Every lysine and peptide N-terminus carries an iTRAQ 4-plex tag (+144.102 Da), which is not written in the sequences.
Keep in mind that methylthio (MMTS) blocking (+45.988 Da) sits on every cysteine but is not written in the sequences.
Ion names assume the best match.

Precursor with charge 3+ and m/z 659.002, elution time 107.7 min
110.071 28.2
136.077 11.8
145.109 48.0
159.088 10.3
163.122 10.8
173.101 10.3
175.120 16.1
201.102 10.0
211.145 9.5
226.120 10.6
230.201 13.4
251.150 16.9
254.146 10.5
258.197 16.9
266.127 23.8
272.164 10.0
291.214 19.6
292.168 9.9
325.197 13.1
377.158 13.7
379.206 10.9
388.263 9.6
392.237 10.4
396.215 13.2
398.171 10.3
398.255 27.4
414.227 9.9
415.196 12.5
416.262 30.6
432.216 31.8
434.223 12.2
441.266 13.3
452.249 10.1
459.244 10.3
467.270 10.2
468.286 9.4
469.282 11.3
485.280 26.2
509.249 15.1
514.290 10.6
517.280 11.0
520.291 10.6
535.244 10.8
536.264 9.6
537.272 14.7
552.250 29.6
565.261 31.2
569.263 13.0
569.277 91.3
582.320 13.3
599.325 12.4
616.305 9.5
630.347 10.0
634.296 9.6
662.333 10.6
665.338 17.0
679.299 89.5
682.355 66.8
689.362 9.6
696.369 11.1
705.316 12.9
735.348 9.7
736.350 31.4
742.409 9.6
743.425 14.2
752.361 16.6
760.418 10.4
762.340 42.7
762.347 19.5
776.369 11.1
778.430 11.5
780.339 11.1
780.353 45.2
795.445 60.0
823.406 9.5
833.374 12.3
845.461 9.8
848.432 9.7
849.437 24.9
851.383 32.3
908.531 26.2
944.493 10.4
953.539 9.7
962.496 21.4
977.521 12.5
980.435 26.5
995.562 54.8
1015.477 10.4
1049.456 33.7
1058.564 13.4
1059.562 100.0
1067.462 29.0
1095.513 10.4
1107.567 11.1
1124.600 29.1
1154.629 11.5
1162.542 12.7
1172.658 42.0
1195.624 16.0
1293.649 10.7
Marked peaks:
175.120,y1
432.216,y3
569.277,y4
682.355,y5
795.445,y6
908.531,y7
995.562,y8
1124.600,y9
1195.624,y10
258.197,b1
416.262,b3
565.261,b4
679.299,b5
780.353,b6
851.383,b7
980.435,b8
1067.462,b9
1293.649,b11
415.196,y3-NH3
552.250,y4-NH3
665.338,y5-NH3
778.430,y6-NH3
1107.567,y9-NH3
398.255,b3-H2O
762.340,b6-H2O
833.374,b7-H2O
1049.456,b9-H2O
1162.542,b10-H2O
230.201,a1
388.263,a3
251.150,internal IH
379.206,internal IHQ
110.071,imm(H)
145.109,tag ion
Best hit: LGTCNTAESLLIHQER [99%]
Modifications: only the fixed ones
Chemical formula: C79[13C]3H139N24[15N]O27S2
Theoretical neutral mass: 1973.9785 Da
Bond coverage: 13 of 15
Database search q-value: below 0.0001
From protein: Gamma-glutamyl phosphate reductase (proA, A0A2W1KJN2)
Order not fixed by the main ion series: G2-T3, Q14-E15

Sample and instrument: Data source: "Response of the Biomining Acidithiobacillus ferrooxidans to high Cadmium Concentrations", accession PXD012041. Material from Acidithiobacillus ferrooxidans ATCC 53993 was analysed. Conditions of this sample: strain: ATCC 53993; material: cells; itraq mix: control (114), adapted to 100 mM CdSO4 (115), 60 min shock in 75 mM CdSO4 (116). Proteins were proteolysed with trypsin. Instrument | TripleTOF 5600.